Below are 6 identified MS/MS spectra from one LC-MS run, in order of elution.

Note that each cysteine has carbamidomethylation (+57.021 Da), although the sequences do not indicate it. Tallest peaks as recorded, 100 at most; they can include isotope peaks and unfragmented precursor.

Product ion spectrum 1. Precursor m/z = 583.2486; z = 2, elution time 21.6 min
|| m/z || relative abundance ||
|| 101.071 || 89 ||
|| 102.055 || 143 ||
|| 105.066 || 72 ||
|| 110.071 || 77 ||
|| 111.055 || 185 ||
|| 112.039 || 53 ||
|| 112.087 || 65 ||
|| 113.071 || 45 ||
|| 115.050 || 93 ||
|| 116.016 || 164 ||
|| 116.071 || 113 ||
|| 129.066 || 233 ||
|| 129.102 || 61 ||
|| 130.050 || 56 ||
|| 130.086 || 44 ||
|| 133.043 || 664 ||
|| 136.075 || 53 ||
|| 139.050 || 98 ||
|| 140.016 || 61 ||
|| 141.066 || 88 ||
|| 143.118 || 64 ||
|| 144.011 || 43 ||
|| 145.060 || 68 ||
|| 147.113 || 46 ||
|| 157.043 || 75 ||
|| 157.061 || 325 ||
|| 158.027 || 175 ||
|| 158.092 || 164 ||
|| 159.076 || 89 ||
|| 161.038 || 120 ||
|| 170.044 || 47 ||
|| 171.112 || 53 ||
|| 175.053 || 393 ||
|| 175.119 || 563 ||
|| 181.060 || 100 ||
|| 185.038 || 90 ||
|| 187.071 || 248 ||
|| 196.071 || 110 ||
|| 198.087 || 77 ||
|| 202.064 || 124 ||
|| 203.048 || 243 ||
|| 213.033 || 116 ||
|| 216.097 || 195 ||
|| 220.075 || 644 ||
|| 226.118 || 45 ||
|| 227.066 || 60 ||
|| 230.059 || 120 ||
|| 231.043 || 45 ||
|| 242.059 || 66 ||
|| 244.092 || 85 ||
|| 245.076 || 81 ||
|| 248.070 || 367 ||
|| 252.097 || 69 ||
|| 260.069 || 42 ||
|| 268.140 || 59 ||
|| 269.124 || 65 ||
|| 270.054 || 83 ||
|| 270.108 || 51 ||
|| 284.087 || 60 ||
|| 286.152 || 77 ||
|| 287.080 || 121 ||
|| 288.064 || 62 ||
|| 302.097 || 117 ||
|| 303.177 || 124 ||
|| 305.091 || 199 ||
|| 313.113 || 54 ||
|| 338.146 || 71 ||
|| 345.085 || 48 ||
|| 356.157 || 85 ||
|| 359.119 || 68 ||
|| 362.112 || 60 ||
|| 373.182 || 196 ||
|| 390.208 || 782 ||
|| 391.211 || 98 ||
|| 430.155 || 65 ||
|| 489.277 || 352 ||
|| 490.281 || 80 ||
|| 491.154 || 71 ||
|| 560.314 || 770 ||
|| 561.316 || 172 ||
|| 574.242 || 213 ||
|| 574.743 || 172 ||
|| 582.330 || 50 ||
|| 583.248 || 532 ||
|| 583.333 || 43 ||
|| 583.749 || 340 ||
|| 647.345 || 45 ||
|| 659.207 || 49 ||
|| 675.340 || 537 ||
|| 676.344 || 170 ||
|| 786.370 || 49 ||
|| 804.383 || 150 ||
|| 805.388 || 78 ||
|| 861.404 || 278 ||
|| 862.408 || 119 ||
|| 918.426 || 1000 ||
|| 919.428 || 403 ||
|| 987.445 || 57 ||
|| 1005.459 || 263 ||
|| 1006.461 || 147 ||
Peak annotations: 101.071 immonium Q, 102.055 immonium E, 112.087 immonium R-NH3, 115.050 internal GG, 133.043 a1, 143.118 internal AV-CO, 145.060 internal SG, 158.092 y1-NH3, 159.076 internal GE-CO, 171.112 internal AV, 175.119 y1, 187.071 internal GE, 198.087 internal SQ-H2O, 216.097 internal SQ, 220.075 a2, 227.066 internal ED-H2O, 230.059 b2-H2O, 244.092 internal GGE, 245.076 internal ED, 248.070 b2, 284.087 internal GED-H2O, 286.152 y2-NH3, 287.080 b3-H2O, 302.097 internal GED, 303.177 y2, 305.091 b3, 359.119 internal GGED, 362.112 b4, 373.182 y3-NH3, 390.208 y3, 391.211 y3 M+1, 489.277 y4, 490.281 y4 M+1, 491.154 b5, 560.314 y5, 561.316 y5 M+1, 574.242 parent-H2O++, 574.743 parent-H2O++ M+1, 583.248 parent++, 583.749 parent++ M+1, 659.207 b7-H2O, 675.340 y6, 676.344 y6 M+1, 786.370 y7-H2O, 804.383 y7, 805.388 y7 M+1, 861.404 y8, 862.408 y8 M+1, 918.426 y9, 919.428 y9 M+1, 987.445 y10-H2O, 1005.459 y10, 1006.461 y10 M+1
Candidates: {"CSGGEDAVSQR": "99%"}
Mass error: -0.3 ppm
Backbone bonds with an ion: 10 of 10
Organism: Brugia malayi

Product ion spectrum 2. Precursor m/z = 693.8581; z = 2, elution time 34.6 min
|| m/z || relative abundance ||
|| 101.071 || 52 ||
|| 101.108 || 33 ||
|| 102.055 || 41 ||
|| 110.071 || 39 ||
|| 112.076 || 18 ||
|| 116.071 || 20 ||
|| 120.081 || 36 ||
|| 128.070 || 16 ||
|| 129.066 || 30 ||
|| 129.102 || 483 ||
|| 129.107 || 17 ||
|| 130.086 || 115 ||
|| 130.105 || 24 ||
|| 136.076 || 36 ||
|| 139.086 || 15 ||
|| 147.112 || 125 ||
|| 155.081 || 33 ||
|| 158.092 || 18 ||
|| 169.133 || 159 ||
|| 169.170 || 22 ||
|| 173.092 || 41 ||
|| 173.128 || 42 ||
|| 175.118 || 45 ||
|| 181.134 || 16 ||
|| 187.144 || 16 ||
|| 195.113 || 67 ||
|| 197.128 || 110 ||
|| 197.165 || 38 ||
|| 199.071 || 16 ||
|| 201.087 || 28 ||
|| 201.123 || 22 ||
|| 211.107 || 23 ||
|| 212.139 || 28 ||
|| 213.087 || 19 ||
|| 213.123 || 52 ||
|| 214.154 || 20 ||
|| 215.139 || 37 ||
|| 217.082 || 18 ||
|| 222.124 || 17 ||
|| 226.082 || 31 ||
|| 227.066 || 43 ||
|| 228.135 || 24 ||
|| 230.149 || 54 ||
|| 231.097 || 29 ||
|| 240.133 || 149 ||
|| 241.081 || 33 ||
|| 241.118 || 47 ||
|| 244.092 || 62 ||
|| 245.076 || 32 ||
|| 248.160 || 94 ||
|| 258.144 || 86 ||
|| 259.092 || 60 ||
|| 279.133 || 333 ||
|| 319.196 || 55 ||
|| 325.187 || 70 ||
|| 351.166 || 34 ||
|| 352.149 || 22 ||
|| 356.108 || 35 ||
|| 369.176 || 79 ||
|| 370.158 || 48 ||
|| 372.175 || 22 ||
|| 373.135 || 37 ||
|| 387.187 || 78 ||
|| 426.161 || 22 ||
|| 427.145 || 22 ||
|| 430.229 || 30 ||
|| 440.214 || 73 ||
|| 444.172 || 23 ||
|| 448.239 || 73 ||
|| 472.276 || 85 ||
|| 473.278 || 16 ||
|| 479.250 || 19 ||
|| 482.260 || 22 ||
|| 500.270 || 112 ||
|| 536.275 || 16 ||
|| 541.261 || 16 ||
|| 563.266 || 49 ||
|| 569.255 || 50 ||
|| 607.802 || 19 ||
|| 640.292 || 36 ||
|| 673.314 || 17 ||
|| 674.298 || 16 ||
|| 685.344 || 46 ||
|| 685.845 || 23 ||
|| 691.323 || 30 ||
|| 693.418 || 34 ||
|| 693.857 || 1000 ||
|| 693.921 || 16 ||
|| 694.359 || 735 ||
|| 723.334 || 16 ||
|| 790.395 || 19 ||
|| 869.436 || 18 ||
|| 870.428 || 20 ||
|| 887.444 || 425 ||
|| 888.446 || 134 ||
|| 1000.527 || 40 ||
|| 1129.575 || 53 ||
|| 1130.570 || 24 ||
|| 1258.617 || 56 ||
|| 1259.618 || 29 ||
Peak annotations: 101.071 immonium Q, 101.108 a1, 102.055 immonium E, 129.102 y1-H2O, 130.086 y1-NH3, 130.105 y1-H2O M+1, 147.112 y1, 230.149 a2, 240.133 b2-H2O, 241.118 b2-NH3, 248.160 y2, 258.144 b2, 319.196 y3, 325.187 internal PVQ, 369.176 b3-H2O, 370.158 b3-NH3, 372.175 internal EEI, 373.135 internal QDE, 387.187 b3, 430.229 y4-H2O, 440.214 internal PVQD, 444.172 internal QDEA, 448.239 y4, 472.276 a4, 473.278 a4 M+1, 482.260 b4-H2O, 500.270 b4, 563.266 y5, 569.255 internal PVQDE, 640.292 internal PVQDEA, 673.314 y6-H2O, 674.298 y6-NH3, 685.344 parent-NH3++, 685.845 parent-NH3++ M+1, 691.323 y6, 693.857 parent++, 694.359 parent++ M+1, 790.395 y7, 869.436 y8-H2O, 887.444 y8, 888.446 y8 M+1, 1000.527 y9, 1129.575 y10, 1130.570 y10 M+1, 1258.617 y11, 1259.618 y11 M+1
Candidates: {"KEEIPVQDEATK": "99%"}
Mass error: -1.6 ppm
Backbone bonds with an ion: 11 of 11
Organism: Brugia malayi

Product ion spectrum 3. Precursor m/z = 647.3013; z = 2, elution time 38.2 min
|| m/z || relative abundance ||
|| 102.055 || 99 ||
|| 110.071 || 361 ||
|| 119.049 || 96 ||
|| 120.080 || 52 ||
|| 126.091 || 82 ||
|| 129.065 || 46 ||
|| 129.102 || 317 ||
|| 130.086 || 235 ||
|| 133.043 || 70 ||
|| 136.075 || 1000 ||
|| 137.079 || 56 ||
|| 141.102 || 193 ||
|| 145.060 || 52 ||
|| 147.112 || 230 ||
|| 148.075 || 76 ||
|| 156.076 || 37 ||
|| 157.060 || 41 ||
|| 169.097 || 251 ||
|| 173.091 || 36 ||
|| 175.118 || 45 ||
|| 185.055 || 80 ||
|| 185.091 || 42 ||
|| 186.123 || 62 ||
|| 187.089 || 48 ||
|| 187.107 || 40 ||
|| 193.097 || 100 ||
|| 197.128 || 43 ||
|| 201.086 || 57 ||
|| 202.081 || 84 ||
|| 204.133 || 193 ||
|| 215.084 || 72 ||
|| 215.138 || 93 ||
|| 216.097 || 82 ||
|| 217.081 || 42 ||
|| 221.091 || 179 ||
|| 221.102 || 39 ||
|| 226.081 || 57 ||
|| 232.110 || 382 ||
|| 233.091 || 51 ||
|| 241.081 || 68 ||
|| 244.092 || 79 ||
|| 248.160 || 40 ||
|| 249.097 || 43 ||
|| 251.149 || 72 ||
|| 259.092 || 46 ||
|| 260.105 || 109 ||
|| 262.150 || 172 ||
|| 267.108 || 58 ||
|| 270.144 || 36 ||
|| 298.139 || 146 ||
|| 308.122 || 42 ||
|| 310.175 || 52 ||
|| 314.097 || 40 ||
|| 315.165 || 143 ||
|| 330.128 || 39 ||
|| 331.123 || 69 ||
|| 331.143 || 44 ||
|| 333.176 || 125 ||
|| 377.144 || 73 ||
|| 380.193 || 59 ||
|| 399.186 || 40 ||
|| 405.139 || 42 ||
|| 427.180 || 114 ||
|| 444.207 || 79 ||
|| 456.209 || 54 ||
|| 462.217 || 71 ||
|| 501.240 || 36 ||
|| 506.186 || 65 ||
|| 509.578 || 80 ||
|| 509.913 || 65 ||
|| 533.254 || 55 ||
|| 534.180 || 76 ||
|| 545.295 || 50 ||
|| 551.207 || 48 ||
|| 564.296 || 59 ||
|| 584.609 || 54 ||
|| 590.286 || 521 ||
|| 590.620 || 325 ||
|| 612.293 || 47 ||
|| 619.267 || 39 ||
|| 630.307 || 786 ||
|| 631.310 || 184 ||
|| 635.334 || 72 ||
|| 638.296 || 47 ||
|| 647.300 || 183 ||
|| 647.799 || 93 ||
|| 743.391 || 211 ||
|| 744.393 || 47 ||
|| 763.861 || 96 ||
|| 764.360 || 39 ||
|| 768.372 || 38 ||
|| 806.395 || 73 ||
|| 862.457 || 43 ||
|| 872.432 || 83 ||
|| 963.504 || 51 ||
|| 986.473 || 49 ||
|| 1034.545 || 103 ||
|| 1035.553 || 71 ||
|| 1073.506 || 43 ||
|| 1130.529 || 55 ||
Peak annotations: 102.055 immonium E, 129.102 y1-H2O, 130.086 y1-NH3, 136.075 immonium Y, 137.079 immonium Y M+1, 147.112 y1, 186.123 y2-H2O, 187.107 y2-NH3, 193.097 a2, 204.133 y2, 221.091 b2, 298.139 internal PAE, 308.122 b3, 315.165 y3-H2O, 330.128 internal AEE, 331.123 internal SNE, 333.176 y3, 405.139 b4-NH3, 427.180 internal PAEE, 444.207 y4-H2O, 462.217 y4, 533.254 y5, 534.180 b5-NH3, 551.207 b5, 612.293 y6-H2O, 630.307 y6, 631.310 y6 M+1, 638.296 parent-H2O++, 647.300 parent++, 647.799 parent++ M+1, 743.391 y7, 744.393 y7 M+1, 872.432 y8, 986.473 y9, 1073.506 y10, 1130.529 y11
Candidates: {"YGSNELPAEEGK": "99%"}
Mass error: -0.3 ppm
Backbone bonds with an ion: 11 of 11
Organism: Brugia malayi

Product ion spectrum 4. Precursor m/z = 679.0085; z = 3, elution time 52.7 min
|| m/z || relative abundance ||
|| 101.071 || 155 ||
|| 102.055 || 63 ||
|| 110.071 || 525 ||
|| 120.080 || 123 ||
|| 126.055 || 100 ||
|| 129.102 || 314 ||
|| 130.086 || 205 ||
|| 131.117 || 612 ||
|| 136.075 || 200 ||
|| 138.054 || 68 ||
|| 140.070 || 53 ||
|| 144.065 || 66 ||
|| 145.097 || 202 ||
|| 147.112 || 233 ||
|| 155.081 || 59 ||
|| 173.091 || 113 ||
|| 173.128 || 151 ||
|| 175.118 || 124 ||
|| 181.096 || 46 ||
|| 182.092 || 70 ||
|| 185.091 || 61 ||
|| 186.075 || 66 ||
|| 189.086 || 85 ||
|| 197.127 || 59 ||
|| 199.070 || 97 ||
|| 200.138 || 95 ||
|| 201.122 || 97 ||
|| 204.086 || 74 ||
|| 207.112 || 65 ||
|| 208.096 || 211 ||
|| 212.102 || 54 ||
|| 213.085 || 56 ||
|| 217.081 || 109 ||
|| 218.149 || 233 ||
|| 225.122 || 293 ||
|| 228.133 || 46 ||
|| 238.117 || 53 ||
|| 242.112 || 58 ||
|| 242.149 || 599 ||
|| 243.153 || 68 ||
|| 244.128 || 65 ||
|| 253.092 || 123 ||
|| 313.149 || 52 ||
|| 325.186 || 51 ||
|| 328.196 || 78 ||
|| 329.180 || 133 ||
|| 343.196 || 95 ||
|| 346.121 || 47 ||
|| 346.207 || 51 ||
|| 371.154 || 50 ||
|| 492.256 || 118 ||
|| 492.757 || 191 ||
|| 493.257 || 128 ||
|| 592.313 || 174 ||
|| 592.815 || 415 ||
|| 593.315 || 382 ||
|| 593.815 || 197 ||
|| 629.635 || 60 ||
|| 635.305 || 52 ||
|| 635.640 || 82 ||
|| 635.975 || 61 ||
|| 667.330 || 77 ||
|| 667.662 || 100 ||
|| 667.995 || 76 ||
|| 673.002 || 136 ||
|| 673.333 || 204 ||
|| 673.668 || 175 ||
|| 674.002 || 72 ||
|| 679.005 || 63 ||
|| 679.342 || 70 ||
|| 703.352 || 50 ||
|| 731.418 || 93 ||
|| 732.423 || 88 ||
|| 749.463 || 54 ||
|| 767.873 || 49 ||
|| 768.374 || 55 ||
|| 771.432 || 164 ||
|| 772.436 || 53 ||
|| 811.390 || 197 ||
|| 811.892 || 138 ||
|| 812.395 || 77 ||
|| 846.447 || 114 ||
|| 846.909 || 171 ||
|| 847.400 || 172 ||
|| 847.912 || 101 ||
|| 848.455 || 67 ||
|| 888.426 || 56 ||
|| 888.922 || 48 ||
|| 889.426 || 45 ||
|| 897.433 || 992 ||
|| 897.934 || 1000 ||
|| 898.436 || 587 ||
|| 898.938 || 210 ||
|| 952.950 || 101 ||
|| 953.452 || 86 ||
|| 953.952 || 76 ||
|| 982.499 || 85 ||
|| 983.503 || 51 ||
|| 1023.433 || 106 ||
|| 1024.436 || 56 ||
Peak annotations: 101.071 immonium Q, 102.055 immonium E, 120.080 immonium F, 129.102 y1-H2O, 130.086 y1-NH3, 147.112 y1, 200.138 y2-H2O, 201.122 y2-NH3, 218.149 y2, 225.122 b2-NH3, 242.149 b2, 243.153 b2 M+1, 313.149 internal PTN, 325.186 b3-H2O, 328.196 y3-H2O, 329.180 y3-NH3, 343.196 b3, 346.121 internal SEE, 346.207 y3, 673.002 parent-H2O+++, 673.333 parent-NH3+++, 673.668 parent-NH3+++ M+1, 674.002 parent-NH3+++ M+2, 679.005 parent+++, 679.342 parent+++ M+1, 703.352 y12++, 767.873 y13++, 768.374 y13++ M+1, 771.432 y7, 772.436 y7 M+1, 811.390 y14++, 811.892 y14++ M+1, 812.395 y14++ M+2, 846.909 y15++, 888.426 y16-H2O++, 888.922 y16-H2O++ M+1, 889.426 y16-H2O++ M+2, 897.433 y16++, 897.934 y16++ M+1, 898.436 y16++ M+2, 898.938 y16++ M+3, 952.950 y17-NH3++, 953.452 y17-NH3++ M+1, 953.952 y17-NH3++ M+2
Candidates: {"LQTASEESFRDPTNLQAK": "99%"}
Mass error: +0.9 ppm
Backbone bonds with an ion: 9 of 17
Organism: Brugia malayi

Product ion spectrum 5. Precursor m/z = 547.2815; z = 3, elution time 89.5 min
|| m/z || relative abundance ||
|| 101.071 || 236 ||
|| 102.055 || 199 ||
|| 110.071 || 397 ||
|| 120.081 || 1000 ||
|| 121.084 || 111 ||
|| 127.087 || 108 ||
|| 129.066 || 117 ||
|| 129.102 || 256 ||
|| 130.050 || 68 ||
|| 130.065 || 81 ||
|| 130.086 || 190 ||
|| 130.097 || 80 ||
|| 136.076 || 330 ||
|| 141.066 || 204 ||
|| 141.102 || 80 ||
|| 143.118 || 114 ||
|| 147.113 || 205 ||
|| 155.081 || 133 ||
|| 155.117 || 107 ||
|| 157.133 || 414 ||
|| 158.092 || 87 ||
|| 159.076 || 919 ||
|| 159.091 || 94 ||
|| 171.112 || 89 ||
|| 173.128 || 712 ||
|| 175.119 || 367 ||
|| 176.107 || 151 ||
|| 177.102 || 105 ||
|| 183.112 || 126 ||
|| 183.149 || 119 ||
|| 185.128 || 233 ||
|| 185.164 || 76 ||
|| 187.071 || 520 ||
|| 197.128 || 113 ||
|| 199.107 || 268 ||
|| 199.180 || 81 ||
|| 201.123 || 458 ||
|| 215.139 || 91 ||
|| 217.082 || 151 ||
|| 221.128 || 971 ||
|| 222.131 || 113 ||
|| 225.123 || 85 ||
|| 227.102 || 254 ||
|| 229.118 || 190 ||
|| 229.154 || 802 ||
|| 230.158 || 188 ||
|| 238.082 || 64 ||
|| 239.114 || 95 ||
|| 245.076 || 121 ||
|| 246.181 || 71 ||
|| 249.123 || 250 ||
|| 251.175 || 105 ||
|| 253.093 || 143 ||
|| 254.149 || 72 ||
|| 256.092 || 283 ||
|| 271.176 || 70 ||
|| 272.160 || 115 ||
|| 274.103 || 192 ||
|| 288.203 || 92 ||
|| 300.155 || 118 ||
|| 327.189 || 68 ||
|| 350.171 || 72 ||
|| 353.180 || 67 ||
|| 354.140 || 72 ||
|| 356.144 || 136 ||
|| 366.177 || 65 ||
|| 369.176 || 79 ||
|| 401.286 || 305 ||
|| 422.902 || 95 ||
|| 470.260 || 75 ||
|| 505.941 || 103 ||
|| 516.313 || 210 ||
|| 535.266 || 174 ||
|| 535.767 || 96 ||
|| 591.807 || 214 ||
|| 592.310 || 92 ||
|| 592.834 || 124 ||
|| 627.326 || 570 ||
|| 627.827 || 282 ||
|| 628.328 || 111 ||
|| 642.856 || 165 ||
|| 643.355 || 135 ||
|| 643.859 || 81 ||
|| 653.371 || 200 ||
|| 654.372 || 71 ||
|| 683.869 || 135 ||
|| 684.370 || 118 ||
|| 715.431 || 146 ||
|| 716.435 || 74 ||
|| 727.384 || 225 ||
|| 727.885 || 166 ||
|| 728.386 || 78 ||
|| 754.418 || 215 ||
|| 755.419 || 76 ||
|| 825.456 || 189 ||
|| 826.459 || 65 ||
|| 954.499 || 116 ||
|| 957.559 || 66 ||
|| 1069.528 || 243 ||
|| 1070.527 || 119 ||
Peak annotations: 102.055 immonium E, 110.071 immonium H, 158.092 y1-NH3, 159.076 a2, 175.119 y1, 187.071 b2, 254.149 internal ASL-H2O, 256.092 b3-H2O, 271.176 y2-NH3, 272.160 internal ASL, 274.103 b3, 288.203 y2, 300.155 internal ALD, 327.189 y5++, 354.140 internal THD, 366.177 internal HDL, 369.176 b4-H2O, 401.286 y3, 516.313 y4, 535.266 y9++, 535.767 y9++ M+1, 591.807 y10++, 592.310 y10++ M+1, 627.326 y11++, 627.827 y11++ M+1, 628.328 y11++ M+2, 653.371 y5, 654.372 y5 M+1, 683.869 y12++, 684.370 y12++ M+1, 727.384 y13++, 727.885 y13++ M+1, 728.386 y13++ M+2, 754.418 y6, 755.419 y6 M+1, 825.456 y7, 826.459 y7 M+1, 954.499 y8, 1069.528 y9, 1070.527 y9 M+1
Candidates: {"DASLALDEATHDLLR": "99%"}
Mass error: +0.8 ppm
Backbone bonds with an ion: 13 of 14

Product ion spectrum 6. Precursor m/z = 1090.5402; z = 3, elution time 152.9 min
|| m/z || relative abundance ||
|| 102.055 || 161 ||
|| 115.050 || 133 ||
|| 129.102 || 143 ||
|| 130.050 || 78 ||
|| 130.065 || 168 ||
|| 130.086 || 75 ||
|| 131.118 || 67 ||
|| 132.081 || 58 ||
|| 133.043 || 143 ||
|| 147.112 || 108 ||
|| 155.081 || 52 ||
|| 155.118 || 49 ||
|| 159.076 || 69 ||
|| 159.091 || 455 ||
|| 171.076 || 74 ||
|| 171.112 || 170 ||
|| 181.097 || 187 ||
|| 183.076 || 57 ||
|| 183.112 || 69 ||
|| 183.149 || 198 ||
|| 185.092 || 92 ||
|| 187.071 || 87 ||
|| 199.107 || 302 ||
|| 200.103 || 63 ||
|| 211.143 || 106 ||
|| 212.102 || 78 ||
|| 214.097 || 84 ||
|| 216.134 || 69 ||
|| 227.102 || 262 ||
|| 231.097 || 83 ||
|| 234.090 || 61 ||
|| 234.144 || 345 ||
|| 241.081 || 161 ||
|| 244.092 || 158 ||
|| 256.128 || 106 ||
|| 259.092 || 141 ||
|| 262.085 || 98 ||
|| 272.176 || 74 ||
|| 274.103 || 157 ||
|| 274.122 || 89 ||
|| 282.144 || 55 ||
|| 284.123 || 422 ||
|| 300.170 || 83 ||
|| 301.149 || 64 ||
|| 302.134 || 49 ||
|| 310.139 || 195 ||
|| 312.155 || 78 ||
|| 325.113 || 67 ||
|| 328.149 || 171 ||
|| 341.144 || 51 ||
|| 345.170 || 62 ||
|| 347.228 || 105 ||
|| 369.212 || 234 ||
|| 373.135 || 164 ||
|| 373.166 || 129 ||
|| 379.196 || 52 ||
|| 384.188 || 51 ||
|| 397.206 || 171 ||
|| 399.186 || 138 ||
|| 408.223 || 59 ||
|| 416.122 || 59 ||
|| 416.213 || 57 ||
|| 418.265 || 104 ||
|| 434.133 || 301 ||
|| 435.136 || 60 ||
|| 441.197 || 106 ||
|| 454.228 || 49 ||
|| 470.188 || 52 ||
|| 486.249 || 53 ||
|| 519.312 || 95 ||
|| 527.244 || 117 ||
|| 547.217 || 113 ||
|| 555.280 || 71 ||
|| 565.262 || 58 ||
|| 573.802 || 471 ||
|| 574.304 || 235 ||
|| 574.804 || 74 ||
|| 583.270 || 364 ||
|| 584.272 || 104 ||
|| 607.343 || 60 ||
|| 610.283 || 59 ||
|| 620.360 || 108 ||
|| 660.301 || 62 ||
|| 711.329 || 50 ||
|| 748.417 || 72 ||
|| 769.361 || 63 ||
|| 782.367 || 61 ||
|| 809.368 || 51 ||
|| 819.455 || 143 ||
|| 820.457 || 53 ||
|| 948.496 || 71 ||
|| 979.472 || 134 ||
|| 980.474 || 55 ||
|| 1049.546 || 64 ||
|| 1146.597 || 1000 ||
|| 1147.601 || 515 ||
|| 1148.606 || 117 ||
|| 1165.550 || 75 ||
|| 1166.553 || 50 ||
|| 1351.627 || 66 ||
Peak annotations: 102.055 immonium E, 115.050 b2, 129.102 y1-H2O, 130.086 y1-NH3, 133.043 immonium C(cam), 147.112 y1, 159.091 immonium W, 216.134 y2-H2O, 234.144 y2, 244.092 b3, 274.103 internal TGD, 284.123 internal PEG, 301.149 internal AQT, 302.134 internal TEA, 310.139 internal PTE-H2O, 328.149 internal PTE, 347.228 y3, 373.135 b4, 397.206 internal LPEG, 399.186 internal PTEA, 418.265 y4, 434.133 internal CTGD, 435.136 internal CTGD M+1, 470.188 b5, 486.249 internal IWW, 519.312 y5, 527.244 internal PTEAQ, 555.280 a6, 565.262 b6-H2O, 573.802 y11++, 574.304 y11++ M+1, 574.804 y11++ M+2, 583.270 b6, 584.272 b6 M+1, 607.343 internal PLPEGI, 620.360 y6, 748.417 y7, 769.361 internal PEGIWW, 809.368 b8, 819.455 y8, 820.457 y8 M+1, 948.496 y9, 979.472 b10, 980.474 b10 M+1, 1049.546 y10, 1146.597 y11, 1147.601 y11 M+1, 1148.606 y11 M+2, 1165.550 b11, 1166.553 b11 M+1, 1351.627 b12
Candidates: {"GGEEPLPEGIWWLLCTGDIPTEAQTTAISK": "99%"}
Mass error: +0.8 ppm
Backbone bonds with an ion: 20 of 29
Organism: Brugia malayi

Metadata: Taxonomy: Brugia malayi. Sample details: material: microfilariae; time: microfilariae; treatment: PNGase F deglycosylation in 18O water; extract: total tryptic peptides (no enrichment). Digestion enzyme: trypsin. Peptides were fragmented with HCD and the spectra were recorded on Q Exactive.